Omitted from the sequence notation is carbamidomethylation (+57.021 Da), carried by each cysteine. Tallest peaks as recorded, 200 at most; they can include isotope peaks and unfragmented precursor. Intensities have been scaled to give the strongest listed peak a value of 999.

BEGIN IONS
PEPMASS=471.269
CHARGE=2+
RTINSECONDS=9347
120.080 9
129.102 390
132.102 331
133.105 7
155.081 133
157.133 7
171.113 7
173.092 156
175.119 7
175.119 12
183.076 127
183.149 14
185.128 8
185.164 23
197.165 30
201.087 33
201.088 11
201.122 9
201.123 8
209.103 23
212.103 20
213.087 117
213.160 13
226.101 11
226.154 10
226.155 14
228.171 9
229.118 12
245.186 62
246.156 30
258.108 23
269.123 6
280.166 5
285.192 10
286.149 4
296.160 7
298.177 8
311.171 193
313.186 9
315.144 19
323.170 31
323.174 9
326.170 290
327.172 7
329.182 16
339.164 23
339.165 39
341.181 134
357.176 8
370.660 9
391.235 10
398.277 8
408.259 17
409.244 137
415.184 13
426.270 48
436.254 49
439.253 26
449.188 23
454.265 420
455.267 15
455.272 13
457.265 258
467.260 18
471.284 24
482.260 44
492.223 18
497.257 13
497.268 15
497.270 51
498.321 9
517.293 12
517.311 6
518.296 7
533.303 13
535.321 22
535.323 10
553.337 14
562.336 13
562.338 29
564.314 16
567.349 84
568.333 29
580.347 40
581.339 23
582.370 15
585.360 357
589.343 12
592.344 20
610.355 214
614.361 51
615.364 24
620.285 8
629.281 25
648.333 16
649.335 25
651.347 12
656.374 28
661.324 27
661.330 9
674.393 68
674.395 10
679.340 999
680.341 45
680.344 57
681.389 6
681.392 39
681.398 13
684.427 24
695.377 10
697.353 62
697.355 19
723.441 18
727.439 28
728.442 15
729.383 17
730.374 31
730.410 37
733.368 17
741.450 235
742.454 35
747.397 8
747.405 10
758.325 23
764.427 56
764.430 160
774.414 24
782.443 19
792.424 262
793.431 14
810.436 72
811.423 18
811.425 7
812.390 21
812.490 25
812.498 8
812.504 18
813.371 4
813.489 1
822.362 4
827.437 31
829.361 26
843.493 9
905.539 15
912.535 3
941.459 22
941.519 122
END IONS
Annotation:
679.340 b7-H2O
454.265 internal KPDL
585.360 y5
132.102 y1
326.170 internal PDL
792.424 b8-H2O
457.265 y4
741.450 y7
173.092 a2
341.181 internal KPD
183.076 b2-H2O
213.087 internal PD
567.349 y5-H2O
810.436 b8
697.353 b7
245.186 y2
680.344 b7-H2O 13C
680.341 b7-H2O 13C
339.165 b4-H2O
742.454 y7 13C
201.087 b2
568.333 y5-NH3
439.253 y4-H2O
812.490 y8
684.427 y6
258.108 b3
782.443 a8
723.441 y7-H2O
467.260 b5-H2O
564.314 b6-H2O
329.182 a4
455.267 internal KPDL 13C
226.155 internal KP
793.431 b8-H2O 13C
455.272 internal KPDL 13C
229.118 internal DL
285.192 internal GVK
228.171 internal VK
201.123 internal DL-CO
357.176 b4
133.105 y1 13C
327.172 internal PDL 13C
Peptide call: EAGVKPDLL
Probability correct: 99%
Monoisotopic mass: 940.5229 Da; Share of listed intensity explained: 59%; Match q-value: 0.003; From protein: 2,3-bisphosphoglycerate-dependent phosphoglycerate mutase (gpmA, A0A0V8RZJ7); Residues: 46-54

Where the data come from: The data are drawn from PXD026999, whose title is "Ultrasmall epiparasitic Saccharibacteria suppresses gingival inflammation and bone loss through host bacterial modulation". Sample from Schaalia odontolytica. Sample conditions: material: cell wall; medium: brain heart infusion (BHI) broth; time: 24 h growth; extract: mutanolysin-released cell wall proteins. Protein digestion was performed with trypsin. The instrument in this experiment was Orbitrap Fusion.